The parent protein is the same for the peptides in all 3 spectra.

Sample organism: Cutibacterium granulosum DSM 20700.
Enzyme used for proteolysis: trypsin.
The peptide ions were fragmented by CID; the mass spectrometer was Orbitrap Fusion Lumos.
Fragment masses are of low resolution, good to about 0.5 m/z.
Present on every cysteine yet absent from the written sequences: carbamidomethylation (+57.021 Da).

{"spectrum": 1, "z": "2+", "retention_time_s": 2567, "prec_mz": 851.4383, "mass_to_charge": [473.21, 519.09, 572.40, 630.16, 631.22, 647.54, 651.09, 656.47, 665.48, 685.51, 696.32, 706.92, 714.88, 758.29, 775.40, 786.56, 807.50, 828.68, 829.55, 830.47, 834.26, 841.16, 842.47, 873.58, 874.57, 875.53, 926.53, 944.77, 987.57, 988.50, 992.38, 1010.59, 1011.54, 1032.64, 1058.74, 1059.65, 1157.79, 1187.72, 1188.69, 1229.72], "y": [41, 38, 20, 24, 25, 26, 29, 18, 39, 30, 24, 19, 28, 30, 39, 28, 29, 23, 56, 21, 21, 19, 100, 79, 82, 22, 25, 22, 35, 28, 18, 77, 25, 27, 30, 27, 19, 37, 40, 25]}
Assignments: 473.21 -> y5; 572.40 -> y6; 685.51 -> y7; 786.56 -> y8; 873.58 -> y9; 1010.59 -> y10; 1157.79 -> y11; 630.16 -> y12++; 665.48 -> y13++; 829.55 -> b8; 1229.72 -> b12; 656.47 -> y13-H2O++; 842.47 -> precursor-H2O++; 830.47 -> b8 13C; 1011.54 -> y10 13C
Ranking:
* AGEDATFHSTLVGGALR (90%)

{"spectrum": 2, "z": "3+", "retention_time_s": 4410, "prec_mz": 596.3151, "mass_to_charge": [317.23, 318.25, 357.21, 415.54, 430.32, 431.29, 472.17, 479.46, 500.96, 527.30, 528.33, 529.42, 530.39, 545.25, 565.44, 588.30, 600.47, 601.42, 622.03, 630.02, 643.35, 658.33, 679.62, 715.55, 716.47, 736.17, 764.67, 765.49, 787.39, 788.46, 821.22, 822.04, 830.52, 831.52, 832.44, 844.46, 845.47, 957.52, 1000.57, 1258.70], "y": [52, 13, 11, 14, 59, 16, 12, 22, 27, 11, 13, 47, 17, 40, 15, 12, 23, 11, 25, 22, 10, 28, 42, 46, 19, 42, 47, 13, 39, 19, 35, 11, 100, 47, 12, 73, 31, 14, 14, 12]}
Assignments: 317.23 -> y3; 430.32 -> y4; 529.42 -> y5; 600.47 -> y6; 715.55 -> y7; 830.52 -> y8; 472.17 -> y9++; 1000.57 -> y10; 500.96 -> y10++; 565.44 -> y11++; 622.03 -> y12++; 357.21 -> b4; 545.25 -> b6; 658.33 -> b7; 787.39 -> b8; 957.52 -> b10; 479.46 -> b10++; 1258.70 -> b13; 630.02 -> b13++; 679.62 -> b14++; 736.17 -> b15++; 764.67 -> b16++; 821.22 -> b17++; 527.30 -> b6-H2O; 844.46 -> b9 or y17++; 431.29 -> y4 13C; 530.39 -> y5 13C; 601.42 -> y6 13C; 716.47 -> y7 13C; 788.46 -> b8 13C; 831.52 -> y8 13C
Ranking:
* VGAEGMLEGLDDAVIGLK (99%)

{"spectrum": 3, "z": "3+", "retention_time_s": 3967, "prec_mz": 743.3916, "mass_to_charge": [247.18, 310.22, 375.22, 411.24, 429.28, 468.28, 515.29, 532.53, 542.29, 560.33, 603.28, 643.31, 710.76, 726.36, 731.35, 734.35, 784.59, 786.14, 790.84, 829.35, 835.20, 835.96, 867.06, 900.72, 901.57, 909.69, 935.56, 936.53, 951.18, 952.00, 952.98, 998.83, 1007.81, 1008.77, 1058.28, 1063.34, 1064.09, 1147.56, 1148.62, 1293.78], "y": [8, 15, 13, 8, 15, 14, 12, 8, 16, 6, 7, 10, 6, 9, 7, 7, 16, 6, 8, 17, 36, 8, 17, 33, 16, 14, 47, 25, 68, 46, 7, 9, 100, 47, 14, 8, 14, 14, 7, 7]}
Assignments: 310.22 -> y2; 935.56 -> y8; 532.53 -> y9++; 710.76 -> y12++; 784.59 -> y13++; 835.20 -> y14++; 900.72 -> y15++; 951.18 -> y16++; 1007.81 -> y17++; 1058.28 -> y18++; 429.28 -> b4; 560.33 -> b5; 1293.78 -> b11; 998.83 -> y17-H2O++; 411.24 -> b4-H2O; 542.29 -> b5-H2O; 643.31 -> b6-H2O; 1147.56 -> b10-H2O; 468.28 -> y8++ or y12-H2O+++; 936.53 -> y8 13C; 1148.62 -> b10-H2O 13C
Ranking:
* LTITMTFDELKPTLDQAYK (99%)

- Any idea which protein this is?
  Trigger factor (tig, U1FFQ4).

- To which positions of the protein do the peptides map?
  LTITMTFDELKPTLDQAYK (15-33), VGAEGMLEGLDDAVIGLK (190-207), AGEDATFHSTLVGGALR (208-224).

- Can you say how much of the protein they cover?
  54 of 520 amino acid residues (10%).